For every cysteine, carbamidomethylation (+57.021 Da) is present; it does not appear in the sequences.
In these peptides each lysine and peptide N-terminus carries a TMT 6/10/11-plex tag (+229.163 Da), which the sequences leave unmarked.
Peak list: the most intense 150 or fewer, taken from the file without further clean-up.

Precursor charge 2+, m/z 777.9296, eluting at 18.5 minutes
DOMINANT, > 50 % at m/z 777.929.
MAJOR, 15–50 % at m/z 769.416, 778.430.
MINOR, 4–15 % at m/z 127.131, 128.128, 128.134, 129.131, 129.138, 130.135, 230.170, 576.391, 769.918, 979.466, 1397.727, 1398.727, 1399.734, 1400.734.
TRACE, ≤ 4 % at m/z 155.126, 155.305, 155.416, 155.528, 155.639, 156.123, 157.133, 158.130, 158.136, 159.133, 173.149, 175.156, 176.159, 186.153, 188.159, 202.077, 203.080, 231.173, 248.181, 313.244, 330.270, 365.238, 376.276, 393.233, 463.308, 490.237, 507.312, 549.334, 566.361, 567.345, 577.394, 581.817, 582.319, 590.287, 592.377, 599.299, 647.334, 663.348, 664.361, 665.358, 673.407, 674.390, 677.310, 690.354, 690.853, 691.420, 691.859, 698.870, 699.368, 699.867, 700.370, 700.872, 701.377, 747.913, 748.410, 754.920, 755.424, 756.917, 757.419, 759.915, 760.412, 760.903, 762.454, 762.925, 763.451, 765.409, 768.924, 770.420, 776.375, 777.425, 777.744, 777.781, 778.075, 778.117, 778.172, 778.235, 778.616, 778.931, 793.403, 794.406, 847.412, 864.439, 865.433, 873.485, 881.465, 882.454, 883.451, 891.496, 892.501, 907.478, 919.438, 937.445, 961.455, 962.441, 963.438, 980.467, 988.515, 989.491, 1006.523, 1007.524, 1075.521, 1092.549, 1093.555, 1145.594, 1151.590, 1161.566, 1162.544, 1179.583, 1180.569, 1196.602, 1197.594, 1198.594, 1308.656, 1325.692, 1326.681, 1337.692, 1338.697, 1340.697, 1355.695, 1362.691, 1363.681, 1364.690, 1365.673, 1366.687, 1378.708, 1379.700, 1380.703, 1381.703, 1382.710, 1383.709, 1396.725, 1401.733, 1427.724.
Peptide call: YRDEADLSK [0.99]
PTMs: only the fixed ones
Formula: C62[13C]8H113N15[15N]2O22
Precursor error: -0.6 ppm
Explained intensity: 69%
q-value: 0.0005
Protein: Aldo/keto reductase (EU348_07735, A0A411DL45)
Residues: 222-230
Precursor neutral mass: 1553.845 Da
Order not shown by the fragments: none
Peak annotations:
| m/z | ion |
|---|---|
| 376.276 | y_1 +K |
| 463.308 | y_2 +S |
| 576.391 | y_3 +L |
| 691.420 | y_4 +D |
| 762.454 | y_5 +A |
| 891.496 | y_6 +E |
| 1006.523 | y_7 +D |
| 581.817 | y_8(2+) +R |
| 393.233 | b_1 +Y |
| 549.334 | b_2 +R |
| 664.361 | b_3 +D |
| 793.403 | b_4 +E |
| 864.439 | b_5 +A |
| 979.466 | b_6 +D |
| 490.237 | b_6(2+) |
| 1092.549 | b_7 +L |
| 1179.583 | b_8 +S |
| 673.407 | y_4-H2O |
| 674.390 | y_4-NH3 |
| 873.485 | y_6-H2O |
| 988.515 | y_7-H2O |
| 989.491 | y_7-NH3 |
| 1145.594 | y_8-NH3 |
| 647.334 | b_3-NH3 |
| 847.412 | b_5-NH3 |
| 961.455 | b_6-H2O |
| 962.441 | b_6-NH3 |
| 1075.521 | b_7-NH3 |
| 1161.566 | b_8-H2O |
| 365.238 | a_1 |
| 765.409 | a_4 |
| 1151.590 | a_8 |
| 768.924 | p-H2O(2+) |
| 769.416 | p-NH3(2+) |
| 777.929 | p(2+) |
| 230.170 | tag ion |
| 127.131 | reporter |
| 128.128 | reporter |
| 128.134 | reporter |
| 129.131 | reporter |
| 129.138 | reporter |
| 130.135 | reporter |
| 231.173 | tag ion iso1 |
| 577.394 | y_3 iso1 |
| 582.319 | y_8(2+) iso1 |
| 665.358 | b_3 iso1 |
| 763.451 | y_5 iso1 |
| 769.918 | p-NH3(2+) iso1 |
| 770.420 | p-NH3(2+) iso2 |
| 794.406 | b_4 iso1 |
| 892.501 | y_6 iso1 |
| 963.438 | b_6-NH3 iso1 |
| 980.467 | b_6 iso1 |
| 1007.524 | y_7 iso1 |
| 1093.555 | b_7 iso1 |

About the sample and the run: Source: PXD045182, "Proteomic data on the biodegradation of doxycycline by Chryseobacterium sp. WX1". The sample originates from Chryseobacterium sp. P567. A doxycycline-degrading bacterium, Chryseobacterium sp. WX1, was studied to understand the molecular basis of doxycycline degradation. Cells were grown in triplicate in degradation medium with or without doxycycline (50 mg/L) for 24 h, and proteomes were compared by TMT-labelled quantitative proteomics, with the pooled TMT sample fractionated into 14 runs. Experimental condition: strain: WX1; material: cells; time: 24 h; medium: doxycycline degradation medium. The proteins were cleaved with trypsin. Acquisition details: instrument Orbitrap Exploris 480, fragmentation HCD.